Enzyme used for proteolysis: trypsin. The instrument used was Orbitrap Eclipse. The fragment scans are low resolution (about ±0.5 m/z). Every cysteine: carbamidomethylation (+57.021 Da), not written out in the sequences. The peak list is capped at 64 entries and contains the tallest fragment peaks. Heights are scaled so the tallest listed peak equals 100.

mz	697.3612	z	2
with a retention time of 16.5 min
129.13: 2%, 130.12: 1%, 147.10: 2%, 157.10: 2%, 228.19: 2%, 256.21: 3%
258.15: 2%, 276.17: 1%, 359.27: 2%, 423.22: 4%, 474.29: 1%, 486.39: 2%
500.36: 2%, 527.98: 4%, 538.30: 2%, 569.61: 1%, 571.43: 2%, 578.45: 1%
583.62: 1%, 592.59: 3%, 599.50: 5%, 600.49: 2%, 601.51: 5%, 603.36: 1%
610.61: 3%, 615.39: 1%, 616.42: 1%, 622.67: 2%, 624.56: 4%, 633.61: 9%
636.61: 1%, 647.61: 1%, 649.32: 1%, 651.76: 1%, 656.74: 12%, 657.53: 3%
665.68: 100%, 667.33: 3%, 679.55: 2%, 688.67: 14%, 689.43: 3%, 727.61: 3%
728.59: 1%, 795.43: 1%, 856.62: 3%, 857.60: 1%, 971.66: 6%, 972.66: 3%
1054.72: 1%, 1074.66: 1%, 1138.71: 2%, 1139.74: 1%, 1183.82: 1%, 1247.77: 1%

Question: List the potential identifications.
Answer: RVPFVKEDM[+15.9949]EK (confidence 0.99)

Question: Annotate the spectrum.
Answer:
- y3, 423.22
- y4, 538.30
- y5, 667.33
- b2, 256.21
- b4, 500.36
- b5, 599.50
- b6, 727.61
- b7, 856.62
- b8, 971.66
- b10(2+), 624.56
- prec-18(2+), 688.67
- b5 M+1, 600.49
- b6 M+1, 728.59
- b7 M+1, 857.60
- b8 M+1, 972.66

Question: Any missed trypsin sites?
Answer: 2 left uncut: after R1 and K6.

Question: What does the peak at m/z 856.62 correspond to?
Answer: Ion b7 is the peak at m/z 856.62: the first 7 residues (RVPFVKE), charge 1+.

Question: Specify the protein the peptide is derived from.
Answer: Peptidase M16, alpha subunit, putative (TGME49_202680, S8GED8), residues 73 to 83.

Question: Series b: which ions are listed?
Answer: b2, b4, b5, b6, b7, b8 and b10.